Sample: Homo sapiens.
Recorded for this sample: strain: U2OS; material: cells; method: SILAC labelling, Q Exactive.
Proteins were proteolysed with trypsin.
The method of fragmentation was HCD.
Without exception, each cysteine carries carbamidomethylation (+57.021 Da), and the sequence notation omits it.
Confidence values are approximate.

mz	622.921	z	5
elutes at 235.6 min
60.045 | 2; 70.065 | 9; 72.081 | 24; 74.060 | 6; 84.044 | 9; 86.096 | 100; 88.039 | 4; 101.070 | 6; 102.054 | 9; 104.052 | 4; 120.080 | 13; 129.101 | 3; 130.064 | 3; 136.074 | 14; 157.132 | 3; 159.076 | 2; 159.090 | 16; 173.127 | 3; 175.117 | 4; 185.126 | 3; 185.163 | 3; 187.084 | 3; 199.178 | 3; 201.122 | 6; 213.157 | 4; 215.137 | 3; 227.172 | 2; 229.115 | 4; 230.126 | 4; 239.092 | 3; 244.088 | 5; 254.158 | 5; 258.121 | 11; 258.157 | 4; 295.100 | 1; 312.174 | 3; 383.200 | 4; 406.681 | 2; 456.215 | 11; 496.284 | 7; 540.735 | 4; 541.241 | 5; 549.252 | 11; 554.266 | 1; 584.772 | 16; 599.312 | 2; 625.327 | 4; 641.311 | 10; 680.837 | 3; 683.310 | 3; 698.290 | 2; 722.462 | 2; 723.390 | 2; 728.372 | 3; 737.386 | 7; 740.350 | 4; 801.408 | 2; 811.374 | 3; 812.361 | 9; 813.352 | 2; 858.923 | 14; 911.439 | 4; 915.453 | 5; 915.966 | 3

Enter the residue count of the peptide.
25 residues long.

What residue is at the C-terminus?
R (arginine).

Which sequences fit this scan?
1. RPELEDSTLRYLQDLLAWVEENQHR: 0.99

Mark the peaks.
175.117 → y1
312.174 → y2
554.266 → y4
683.310 → y5
812.361 → y6
406.681 → y6^2+
456.215 → y7^2+
549.252 → y8^2+
584.772 → y9^2+
641.311 → y10^2+
728.372 → y17^3+
254.158 → b2
383.200 → b3
496.284 → b4
625.327 → b5
740.350 → b6
599.312 → b10^2+
680.837 → b11^2+
737.386 → b12^2+
801.408 → b13^2+
858.923 → b14^2+
915.453 → b15^2+
540.735 → y8-NH3^2+
157.132 → int LA-CO
185.126 → int LA
199.178 → int LL-CO
201.122 → int DL-CO
215.137 → int TL
227.172 → int LL
229.115 → int DL
230.126 → int AW-CO
244.088 → int QD
258.121 → int AW
60.045 → Imm-S
70.065 → Imm-P
72.081 → Imm-V
74.060 → Imm-T
84.044 → Imm-E-H2O
86.096 → Imm-L/I
88.039 → Imm-D
101.070 → Imm-Q
102.054 → Imm-E
136.074 → Imm-Y
159.090 → Imm-W
541.241 → y8-NH3^2+ isotope

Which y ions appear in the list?
y1, y2, y4, y5, y6, y7, y8, y9, y10 and y17.